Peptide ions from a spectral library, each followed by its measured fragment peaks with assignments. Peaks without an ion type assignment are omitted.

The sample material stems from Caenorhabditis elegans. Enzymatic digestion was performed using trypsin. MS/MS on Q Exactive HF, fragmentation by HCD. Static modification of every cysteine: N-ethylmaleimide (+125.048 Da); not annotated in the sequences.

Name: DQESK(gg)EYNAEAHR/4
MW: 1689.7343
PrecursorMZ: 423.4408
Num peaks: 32
136.076 100 immonium Y
156.593 8 y2(2+)
158.092 10 y1-NH3
173.092 5 int. AE-CO
175.119 40 y1
186.087 8 int. NA
192.111 15 y3(2+)
201.087 5 int. AE
216.098 8 a2
226.082 13 b2-H2O
227.066 24 b2-NH3
244.093 49 b2
247.627 12 y4-H2O(2+)
278.113 13 int. YN
292.151 27 y5(2+)
312.178 31 y2
340.658 12 y6-NH3(2+)
349.172 29 y6(2+)
356.109 8 b3-NH3
373.136 12 b3
383.215 97 y3
430.704 23 y7(2+)
442.157 5 b4-H2O
486.220 23 y8-H2O(2+)
494.247 10 y4-H2O
495.223 17 y8(2+)
512.258 66 y4
583.295 62 y5
680.312 9 y6-NH3
697.338 34 y6
860.399 6 y7
989.442 5 y8
Posterior probability: 0.99